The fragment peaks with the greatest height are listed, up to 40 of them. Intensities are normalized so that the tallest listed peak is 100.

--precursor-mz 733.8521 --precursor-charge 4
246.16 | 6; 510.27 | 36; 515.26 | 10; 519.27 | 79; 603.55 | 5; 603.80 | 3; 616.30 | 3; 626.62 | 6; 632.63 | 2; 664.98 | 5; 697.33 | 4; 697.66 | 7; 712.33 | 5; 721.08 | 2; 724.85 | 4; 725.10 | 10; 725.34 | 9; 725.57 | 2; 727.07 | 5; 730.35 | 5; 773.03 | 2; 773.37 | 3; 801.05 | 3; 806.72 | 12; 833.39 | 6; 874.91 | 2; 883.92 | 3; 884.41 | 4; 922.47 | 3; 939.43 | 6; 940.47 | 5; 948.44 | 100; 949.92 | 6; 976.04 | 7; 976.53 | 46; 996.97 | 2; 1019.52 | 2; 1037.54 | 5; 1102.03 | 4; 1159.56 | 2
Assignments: 515.26 is y4, 616.30 is y5 +T, 730.35 is y6 +N, 1037.54 is y9 +PPL, 519.27 is y9^2+, 833.39 is b13^2+, 883.92 is b14^2+ +T, 948.44 is b15^2+ +E, 632.63 is b15^3+, 996.97 is b16^2+ +P, 664.98 is b16^3+, 697.33 is b17^3+ +P, 1102.03 is b18^2+ +L, 773.03 is b19^3+ +N, 806.72 is b20^3+ +T, 712.33 is y6-18, 922.47 is y8-18, 1019.52 is y9-18, 510.27 is y9-18^2+, 874.91 is b14-18^2+, 939.43 is b15-18^2+, 697.66 is b17^3+ iso1, 773.37 is b19^3+ iso1, 884.41 is b14^2+ iso1
Ranked matches:
- YLRAEPEDHYFLMTEPPLNTPENR (high)
Molecular formula: C131H194N34O41S; Calculated mass: 2931.3861 Da; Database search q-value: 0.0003; Order not fixed by the main ion series: Y1-M13, P21-R24

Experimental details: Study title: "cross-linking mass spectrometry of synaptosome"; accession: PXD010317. Organism(s): Mus musculus. Conditions of this sample: run type: fraction series; strain: C57BL/6; material: hippocampus; extract: synaptosome fraction; treatment: DSSO cross-linking; fraction: SCX fraction 19. Proteolysis: trypsin. Instrument and fragmentation method: LTQ Orbitrap Elite, CID.